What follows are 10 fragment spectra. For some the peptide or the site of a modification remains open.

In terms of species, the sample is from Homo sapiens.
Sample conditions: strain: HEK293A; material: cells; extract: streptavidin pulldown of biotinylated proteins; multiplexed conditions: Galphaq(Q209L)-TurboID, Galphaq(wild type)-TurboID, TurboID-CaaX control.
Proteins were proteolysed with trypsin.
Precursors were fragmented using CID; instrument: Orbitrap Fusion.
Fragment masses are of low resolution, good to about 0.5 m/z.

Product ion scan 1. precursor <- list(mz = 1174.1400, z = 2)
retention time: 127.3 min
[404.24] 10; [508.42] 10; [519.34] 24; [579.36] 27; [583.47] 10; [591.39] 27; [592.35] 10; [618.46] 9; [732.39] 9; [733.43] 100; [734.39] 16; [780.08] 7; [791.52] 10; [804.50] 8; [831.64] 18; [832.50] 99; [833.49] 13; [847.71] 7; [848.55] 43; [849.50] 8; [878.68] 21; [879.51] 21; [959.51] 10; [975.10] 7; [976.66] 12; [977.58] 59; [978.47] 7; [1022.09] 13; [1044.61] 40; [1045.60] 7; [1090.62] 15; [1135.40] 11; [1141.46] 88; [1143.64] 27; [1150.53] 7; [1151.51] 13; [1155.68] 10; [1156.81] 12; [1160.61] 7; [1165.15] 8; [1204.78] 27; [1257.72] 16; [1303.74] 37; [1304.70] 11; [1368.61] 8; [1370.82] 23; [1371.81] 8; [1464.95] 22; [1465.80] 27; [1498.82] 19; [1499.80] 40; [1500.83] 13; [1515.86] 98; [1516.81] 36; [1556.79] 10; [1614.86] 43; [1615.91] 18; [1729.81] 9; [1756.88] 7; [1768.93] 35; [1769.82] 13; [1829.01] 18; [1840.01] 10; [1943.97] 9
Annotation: no ion series assigned
Leading candidate: unknown
Observed mass: 2346.265 Da

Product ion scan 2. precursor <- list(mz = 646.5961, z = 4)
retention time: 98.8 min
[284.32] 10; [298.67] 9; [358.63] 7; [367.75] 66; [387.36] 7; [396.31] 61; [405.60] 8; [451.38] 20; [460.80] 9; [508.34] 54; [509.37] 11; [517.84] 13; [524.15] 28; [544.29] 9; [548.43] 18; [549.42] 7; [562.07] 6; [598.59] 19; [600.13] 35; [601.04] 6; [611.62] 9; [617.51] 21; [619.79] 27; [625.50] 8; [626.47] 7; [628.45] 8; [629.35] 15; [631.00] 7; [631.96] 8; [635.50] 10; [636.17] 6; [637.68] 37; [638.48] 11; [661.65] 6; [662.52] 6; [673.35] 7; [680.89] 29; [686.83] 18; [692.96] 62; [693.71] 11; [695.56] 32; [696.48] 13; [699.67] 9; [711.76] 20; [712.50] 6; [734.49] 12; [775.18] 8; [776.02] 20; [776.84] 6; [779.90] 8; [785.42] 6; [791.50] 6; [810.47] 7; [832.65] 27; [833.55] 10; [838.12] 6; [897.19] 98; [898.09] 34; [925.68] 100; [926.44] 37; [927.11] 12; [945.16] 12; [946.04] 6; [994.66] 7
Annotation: 298.67 (b3++), 367.75 (y4++), 396.31 (y5++), 451.38 (y1), 460.80 (y6++), 508.34 (y2), 509.37 (y2 isotope), 637.68 (y3), 695.56 (b4), 696.48 (b4 isotope), 734.49 (y4), 776.02 (b12++), 791.50 (y5), 810.47 (b5), 832.65 (b13++), 838.12 (y13++), 897.19 (b14++), 925.68 (b15++), 945.16 (y15++), 994.66 (y16++)
Leading candidate: [TMTpro]-GPHVDVSGPD[Carbamidomethyl]IDIEGPEGK[TMTpro]
Estimated probability: 0.50
Lower-ranked matches: [TMTpro]-GPHVDVSGPDID[Carbamidomethyl]IEGPEGK[TMTpro] [0.15]; another sequence or form [0.35]
These differ only in where the modification sits.
Observed mass: 2582.355 Da

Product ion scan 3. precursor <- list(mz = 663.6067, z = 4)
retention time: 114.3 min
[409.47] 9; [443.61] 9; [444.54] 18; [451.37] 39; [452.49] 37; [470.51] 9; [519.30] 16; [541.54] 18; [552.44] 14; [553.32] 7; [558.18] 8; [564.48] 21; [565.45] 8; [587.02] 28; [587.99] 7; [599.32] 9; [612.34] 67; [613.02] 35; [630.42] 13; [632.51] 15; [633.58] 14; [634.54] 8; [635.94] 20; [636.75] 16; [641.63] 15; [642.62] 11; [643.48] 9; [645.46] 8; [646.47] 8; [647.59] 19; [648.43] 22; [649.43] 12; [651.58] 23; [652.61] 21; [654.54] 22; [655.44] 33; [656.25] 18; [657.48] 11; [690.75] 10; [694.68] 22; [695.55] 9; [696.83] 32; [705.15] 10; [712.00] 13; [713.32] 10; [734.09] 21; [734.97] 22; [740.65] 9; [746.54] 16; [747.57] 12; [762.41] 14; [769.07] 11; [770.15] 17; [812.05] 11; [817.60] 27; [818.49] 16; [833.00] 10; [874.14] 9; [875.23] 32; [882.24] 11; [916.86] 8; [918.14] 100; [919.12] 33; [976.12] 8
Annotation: 451.37 (y1), 519.30 (b2), 564.48 (y2), 565.45 (y2 isotope), 612.34 (y13+++), 632.51 (b3), 655.44 (y8++), 696.83 (b16+++), 705.15 (y9++), 740.65 (b11++), 746.54 (b4), 762.41 (y10++), 769.07 (b12++), 812.05 (y11++), 817.60 (b5 or b13++), 875.23 (b14++), 918.14 (y13++), 976.12 (b15++)
Leading candidate: [TMTpro]-VDINAPDVDVHGPDW[Oxidation]HLK[TMTpro]
Estimated probability: 0.75
Lower-ranked matches: [TMTpro]-VDINAPDVDVHGPDWH[Oxidation]LK[TMTpro] [0.10]; another sequence or form [0.15]
These differ only in where the modification sits.
Observed mass: 2650.398 Da

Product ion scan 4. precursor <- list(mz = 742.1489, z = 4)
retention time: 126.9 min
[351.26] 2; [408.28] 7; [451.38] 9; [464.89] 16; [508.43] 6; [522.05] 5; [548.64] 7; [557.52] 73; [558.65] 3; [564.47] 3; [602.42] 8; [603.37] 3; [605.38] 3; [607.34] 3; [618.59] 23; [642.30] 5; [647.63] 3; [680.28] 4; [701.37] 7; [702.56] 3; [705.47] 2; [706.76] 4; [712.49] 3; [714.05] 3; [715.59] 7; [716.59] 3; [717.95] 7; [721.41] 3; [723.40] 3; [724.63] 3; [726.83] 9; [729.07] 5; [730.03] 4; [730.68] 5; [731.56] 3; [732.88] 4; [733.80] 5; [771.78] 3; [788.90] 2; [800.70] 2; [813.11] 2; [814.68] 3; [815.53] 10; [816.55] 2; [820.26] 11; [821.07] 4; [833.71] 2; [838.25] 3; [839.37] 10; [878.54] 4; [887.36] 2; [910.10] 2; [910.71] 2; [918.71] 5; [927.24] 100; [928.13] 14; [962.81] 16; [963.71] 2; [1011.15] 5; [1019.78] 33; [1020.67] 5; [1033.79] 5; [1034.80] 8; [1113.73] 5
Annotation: 451.38 (y1), 464.89 (b6++), 557.52 (b8++), 564.47 (y2), 602.42 (b3), 603.37 (b3 isotope), 618.59 (y13+++), 701.37 (b4), 702.56 (b4 isotope), 815.53 (b5), 816.55 (b5 isotope), 820.26 (b13++), 878.54 (y12++), 927.24 (y13++), 962.81 (y14++), 1019.78 (y15++), 1113.73 (b8)
Leading candidate: [TMTpro]-APEVNLNAPDVDVH[Carbamidomethyl]GPDWNLK[TMTpro]
Estimated probability: 0.55
Lower-ranked matches: [TMTpro]-APEVNLNAPDVDVHGPD[Carbamidomethyl]WNLK[TMTpro] [0.10]; another sequence or form [0.35]
These differ only in where the modification sits.
Observed mass: 2964.566 Da

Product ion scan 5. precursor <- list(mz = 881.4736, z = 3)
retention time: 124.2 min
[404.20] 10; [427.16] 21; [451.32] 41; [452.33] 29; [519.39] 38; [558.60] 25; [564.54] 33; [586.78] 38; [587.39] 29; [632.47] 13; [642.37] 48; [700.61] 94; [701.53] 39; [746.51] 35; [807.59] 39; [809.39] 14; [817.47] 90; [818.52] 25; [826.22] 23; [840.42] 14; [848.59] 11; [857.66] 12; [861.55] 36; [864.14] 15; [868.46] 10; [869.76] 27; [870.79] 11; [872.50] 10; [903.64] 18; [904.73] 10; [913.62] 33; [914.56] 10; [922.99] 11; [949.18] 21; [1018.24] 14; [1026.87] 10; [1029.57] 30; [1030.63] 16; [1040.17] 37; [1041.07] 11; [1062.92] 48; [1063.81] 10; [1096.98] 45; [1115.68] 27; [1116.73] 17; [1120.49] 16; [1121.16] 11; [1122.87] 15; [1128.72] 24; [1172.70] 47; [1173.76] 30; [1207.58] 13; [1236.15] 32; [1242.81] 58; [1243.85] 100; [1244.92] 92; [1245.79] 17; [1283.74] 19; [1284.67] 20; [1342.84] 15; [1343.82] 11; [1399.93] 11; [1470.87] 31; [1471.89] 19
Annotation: 404.20 (b1), 451.32 (y1), 519.39 (b2), 558.60 (y6++), 564.54 (y2), 632.47 (b3), 700.61 (y9++), 701.53 (y3), 746.51 (b4), 807.59 (y11++), 817.47 (b5), 818.52 (b5 isotope), 861.55 (b14-H2O++), 903.64 (y4), 904.73 (y4 isotope), 913.62 (y13++), 949.18 (y14++), 1029.57 (b7), 1030.63 (b7 isotope), 1040.17 (b16++), 1062.92 (y16++), 1096.98 (b17++), 1115.68 (y6), 1116.73 (y6 isotope), 1120.49 (y17++), 1128.72 (b8), 1172.70 (y7), 1173.76 (y7 isotope), 1243.85 (b9), 1244.92 (b9 isotope), 1283.74 (y8-NH3), 1342.84 (b10), 1343.82 (b10 isotope), 1399.93 (y9), 1470.87 (b11), 1471.89 (b11 isotope)
Leading candidate: [TMTpro]-VDINAPDVDVQGPDW[Oxidation]HLK[TMTpro]
Estimated probability: 0.90
Chemical formula: C106[13C]14H186N26[15N]4O36 | Precursor mass error: -0.3 ppm | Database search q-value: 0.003 | Observed mass: 2641.399 Da

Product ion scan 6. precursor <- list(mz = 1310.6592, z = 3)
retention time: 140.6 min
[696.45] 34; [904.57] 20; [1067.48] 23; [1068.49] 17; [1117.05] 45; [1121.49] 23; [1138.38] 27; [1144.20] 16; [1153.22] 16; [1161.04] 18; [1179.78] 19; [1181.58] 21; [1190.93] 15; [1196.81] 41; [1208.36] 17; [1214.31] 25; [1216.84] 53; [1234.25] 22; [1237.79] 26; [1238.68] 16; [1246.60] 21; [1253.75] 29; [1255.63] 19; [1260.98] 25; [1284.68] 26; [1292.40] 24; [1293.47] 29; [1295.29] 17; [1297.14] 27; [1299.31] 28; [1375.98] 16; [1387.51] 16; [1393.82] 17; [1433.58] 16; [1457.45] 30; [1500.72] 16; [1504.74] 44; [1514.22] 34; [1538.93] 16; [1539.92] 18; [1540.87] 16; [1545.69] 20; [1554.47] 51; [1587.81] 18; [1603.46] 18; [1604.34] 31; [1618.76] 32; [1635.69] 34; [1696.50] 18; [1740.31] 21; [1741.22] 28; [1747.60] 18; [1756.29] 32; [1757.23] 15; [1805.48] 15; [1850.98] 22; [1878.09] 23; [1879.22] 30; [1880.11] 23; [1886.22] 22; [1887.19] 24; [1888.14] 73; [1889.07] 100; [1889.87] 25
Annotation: 696.45 (y4), 904.57 (b5), 1067.48 (b6), 1068.49 (b6 isotope), 1196.81 (y19++), 1216.84 (b17++), 1237.79 (y9), 1238.68 (y9 isotope), 1375.98 (b21++), 1393.82 (y11-H2O), 1514.22 (y24++), 1538.93 (b10), 1539.92 (b10 isotope), 1740.31 (b28++), 1756.29 (y28++)
Leading candidate: [TMTpro]-DIENQYETQITQIEH[Carbamidomethyl]EVSSSGQEVQSSAK[TMTpro]
Estimated probability: 0.25
Lower-ranked matches: another sequence or form [0.75]
Observed mass: 3928.956 Da

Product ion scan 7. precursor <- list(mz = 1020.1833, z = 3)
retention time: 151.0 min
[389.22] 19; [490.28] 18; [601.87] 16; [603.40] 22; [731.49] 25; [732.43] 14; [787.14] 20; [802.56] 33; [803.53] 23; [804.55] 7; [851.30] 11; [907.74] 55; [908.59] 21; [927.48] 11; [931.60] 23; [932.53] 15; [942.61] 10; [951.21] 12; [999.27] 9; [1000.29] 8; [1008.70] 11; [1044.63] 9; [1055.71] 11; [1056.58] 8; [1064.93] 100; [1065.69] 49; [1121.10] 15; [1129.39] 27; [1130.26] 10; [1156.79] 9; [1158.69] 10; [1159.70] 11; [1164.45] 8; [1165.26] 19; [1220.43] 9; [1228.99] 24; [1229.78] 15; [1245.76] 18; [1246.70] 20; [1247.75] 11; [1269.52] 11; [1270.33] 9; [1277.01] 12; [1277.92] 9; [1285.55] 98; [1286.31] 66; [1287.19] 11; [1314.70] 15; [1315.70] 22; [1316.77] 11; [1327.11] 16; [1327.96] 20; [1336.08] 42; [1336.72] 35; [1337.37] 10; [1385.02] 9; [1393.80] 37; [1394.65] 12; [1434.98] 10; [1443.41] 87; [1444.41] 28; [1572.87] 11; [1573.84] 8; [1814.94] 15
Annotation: 389.22 (y3), 490.28 (y4), 601.87 (b7++), 603.40 (y5), 731.49 (y6), 732.43 (y6 isotope), 802.56 (y7), 851.30 (b11++), 907.74 (b12++), 927.48 (b5), 931.60 (y8), 932.53 (y8 isotope), 951.21 (b13++), 999.27 (b14-H2O++), 1044.63 (y9), 1055.71 (b15-H2O++ or b6), 1064.93 (b15++), 1129.39 (b16++), 1158.69 (y10), 1164.45 (b17++), 1228.99 (b18++), 1245.76 (y11), 1285.55 (b19++), 1315.70 (b8), 1316.77 (b8 isotope), 1336.08 (b20++), 1572.87 (b10), 1573.84 (b10 isotope)
Leading candidate: [TMTpro]-YC[Carbamidomethyl]GQ[Deamidated]LQM[Oxidation]IQEQISNLEAQITDVR
Estimated probability: 0.80
Lower-ranked matches: [TMTpro]-YC[Carbamidomethyl]GQLQ[Deamidated]M[Oxidation]IQEQISNLEAQITDVR [0.15]
These differ only in where the modification sits.
Observed mass: 3057.528 Da

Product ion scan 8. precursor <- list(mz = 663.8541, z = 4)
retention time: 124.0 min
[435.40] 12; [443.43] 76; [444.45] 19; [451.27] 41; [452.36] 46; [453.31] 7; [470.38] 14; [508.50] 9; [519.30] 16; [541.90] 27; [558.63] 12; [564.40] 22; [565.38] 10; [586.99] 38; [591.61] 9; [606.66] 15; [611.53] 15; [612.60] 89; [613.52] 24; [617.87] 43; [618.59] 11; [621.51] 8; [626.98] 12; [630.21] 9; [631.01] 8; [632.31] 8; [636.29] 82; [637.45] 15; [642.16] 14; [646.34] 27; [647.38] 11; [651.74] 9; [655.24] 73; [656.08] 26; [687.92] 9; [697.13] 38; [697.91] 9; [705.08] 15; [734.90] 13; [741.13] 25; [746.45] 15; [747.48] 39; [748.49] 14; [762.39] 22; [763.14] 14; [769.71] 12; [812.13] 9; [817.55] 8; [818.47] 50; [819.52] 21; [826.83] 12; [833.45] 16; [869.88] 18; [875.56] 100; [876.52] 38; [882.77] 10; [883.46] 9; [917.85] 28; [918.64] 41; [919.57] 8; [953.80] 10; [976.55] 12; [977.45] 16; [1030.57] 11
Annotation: 451.27 (y1), 452.36 (y4++), 519.30 (b2), 564.40 (y2), 565.38 (y2 isotope), 586.99 (y7++), 612.60 (y13+++), 632.31 (b3), 636.29 (y14+++), 697.13 (b16+++), 705.08 (y9++), 741.13 (b11++), 747.48 (b4), 748.49 (b4 isotope), 762.39 (y10++), 769.71 (b12++), 812.13 (y11++), 818.47 (b5), 819.52 (b5 isotope), 875.56 (b14++), 953.80 (y14++), 976.55 (b15++), 1030.57 (b7)
Leading candidate: [TMTpro]-VDIDAPDVDVHGPDW[Oxidation]HLK[TMTpro]
Estimated probability: 0.65
Lower-ranked matches: [TMTpro]-VDIDAPDVDVHGPDWH[Oxidation]LK[TMTpro] [0.05]; another sequence or form [0.30]
These differ only in where the modification sits.
Observed mass: 2651.387 Da

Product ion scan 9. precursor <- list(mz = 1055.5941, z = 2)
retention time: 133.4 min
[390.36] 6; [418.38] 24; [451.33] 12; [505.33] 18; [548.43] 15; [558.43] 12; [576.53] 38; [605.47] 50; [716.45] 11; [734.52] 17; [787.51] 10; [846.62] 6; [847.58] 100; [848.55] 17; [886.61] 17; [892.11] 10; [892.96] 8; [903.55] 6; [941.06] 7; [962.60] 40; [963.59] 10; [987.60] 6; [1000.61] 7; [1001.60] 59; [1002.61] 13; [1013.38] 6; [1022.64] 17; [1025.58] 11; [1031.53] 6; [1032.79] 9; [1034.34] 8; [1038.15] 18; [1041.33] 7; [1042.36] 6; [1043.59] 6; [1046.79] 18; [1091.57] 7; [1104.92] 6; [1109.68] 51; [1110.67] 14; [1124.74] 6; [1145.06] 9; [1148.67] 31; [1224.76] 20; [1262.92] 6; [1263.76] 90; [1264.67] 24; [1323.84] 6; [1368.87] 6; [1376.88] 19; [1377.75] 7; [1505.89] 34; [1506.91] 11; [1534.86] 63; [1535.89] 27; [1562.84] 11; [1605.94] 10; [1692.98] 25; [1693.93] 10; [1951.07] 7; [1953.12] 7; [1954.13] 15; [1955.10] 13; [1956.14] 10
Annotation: 390.36 (a1), 418.38 (b1), 451.33 (y1), 505.33 (b2), 548.43 (y2 or a3), 558.43 (b3-H2O), 576.53 (b3), 605.47 (y3), 716.45 (y4-H2O), 734.52 (y4), 787.51 (b5), 847.58 (y5), 848.55 (y5 isotope), 886.61 (b6), 962.60 (y6), 963.59 (y6 isotope), 1001.60 (b7), 1002.61 (b7 isotope), 1046.79 (precursor-H2O++), 1091.57 (y7-H2O), 1109.68 (y7), 1110.67 (y7 isotope), 1148.67 (b8), 1224.76 (y8), 1263.76 (b9), 1264.67 (b9 isotope), 1323.84 (y9), 1376.88 (b10), 1377.75 (b10 isotope), 1505.89 (b11), 1506.91 (b11 isotope), 1534.86 (y11), 1535.89 (y11 isotope), 1562.84 (b12), 1605.94 (y12), 1692.98 (y13), 1693.93 (y13 isotope)
Leading candidate: [TMTpro]-ISAPNVDFN[Deamidated]LEGPK[TMTpro]
Estimated probability: 0.99
Chemical formula: C83[13C]14H154N18[15N]4O29 | Precursor mass error: +6.3 ppm | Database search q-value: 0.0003 | Observed mass: 2109.174 Da

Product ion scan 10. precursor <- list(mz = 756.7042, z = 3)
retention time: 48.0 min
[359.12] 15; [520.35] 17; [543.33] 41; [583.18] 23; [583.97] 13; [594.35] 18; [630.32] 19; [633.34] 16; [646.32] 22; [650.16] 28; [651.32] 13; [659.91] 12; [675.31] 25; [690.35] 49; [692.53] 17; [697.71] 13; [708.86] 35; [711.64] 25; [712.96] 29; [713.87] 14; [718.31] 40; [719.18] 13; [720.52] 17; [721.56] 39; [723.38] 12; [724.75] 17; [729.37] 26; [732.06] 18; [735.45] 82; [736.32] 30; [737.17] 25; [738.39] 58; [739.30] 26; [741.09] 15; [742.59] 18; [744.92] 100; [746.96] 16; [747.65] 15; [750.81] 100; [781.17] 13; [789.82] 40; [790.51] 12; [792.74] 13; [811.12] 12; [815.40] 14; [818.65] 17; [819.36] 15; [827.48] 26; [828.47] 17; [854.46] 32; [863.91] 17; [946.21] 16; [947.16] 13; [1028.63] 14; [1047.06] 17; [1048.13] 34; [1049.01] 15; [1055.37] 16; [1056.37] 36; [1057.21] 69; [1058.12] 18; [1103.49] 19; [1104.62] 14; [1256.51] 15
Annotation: 359.12 (y3), 520.35 (b2), 543.33 (y5), 630.32 (y6), 633.34 (b3), 690.35 (b4), 718.31 (b12-H2O++), 721.56 (y15++), 746.96 (b13-H2O++), 750.81 (precursor-H2O+++), 789.82 (y16++), 811.12 (b14-H2O++), 815.40 (y8), 818.65 (y17++), 827.48 (b5), 828.47 (b5 isotope), 854.46 (b15-H2O++), 863.91 (b15++), 1103.49 (y12), 1104.62 (y12 isotope), 1256.51 (y13)
Leading candidate: [TMTpro]-QSLGHGQH[Oxidation]GSGSGQSPSPSR
Estimated probability: 0.75
Lower-ranked matches: [TMTpro]-QSLGH[Oxidation]GQHGSGSGQSPSPSR [0.10]; another sequence or form [0.15]
These differ only in where the modification sits.
Observed mass: 2267.091 Da